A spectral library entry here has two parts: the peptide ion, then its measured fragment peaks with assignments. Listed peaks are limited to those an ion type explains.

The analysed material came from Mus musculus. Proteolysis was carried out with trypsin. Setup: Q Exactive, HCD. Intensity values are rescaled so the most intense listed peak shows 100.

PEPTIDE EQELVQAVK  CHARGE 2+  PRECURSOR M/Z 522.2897
84.045 39 imm. E-H2O
84.081 16 imm. K-NH3
86.097 100 imm. L/I
101.071 19 imm. Q
102.055 19 a1
129.102 24 y1-H2O
130.086 17 y1-NH3
147.113 36 y1
240.098 48 b2-H2O
258.111 5 b2
299.170 11 internal VQA
317.219 15 y3
369.140 33 b3-H2O
428.249 8 y4-NH3
445.277 12 y4
482.222 10 b4-H2O
544.342 22 y5
657.426 15 y6
768.453 5 y7-H2O
786.473 14 y7
Posterior probability: 99%

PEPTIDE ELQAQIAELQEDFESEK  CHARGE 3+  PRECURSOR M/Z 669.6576
147.112 54 y1
215.139 57 a2
225.123 38 b2-H2O
243.133 22 b2
313.187 21 internal LQA
328.161 20 internal QAQ
353.184 92 b3-H2O
363.187 51 y3
371.193 39 b3
424.217 42 b4-H2O
442.230 42 b4
492.231 28 y4
497.209 37 y8-H2O++
552.274 31 b5-H2O
639.300 43 y5
665.356 30 b6-H2O
683.374 41 b6
754.324 53 y6
883.356 100 y7
993.425 34 y8-H2O
994.402 54 y8-NH3
1011.430 84 y8
1124.521 41 y9
1253.561 25 y10
1324.577 22 y11
Posterior probability: 99%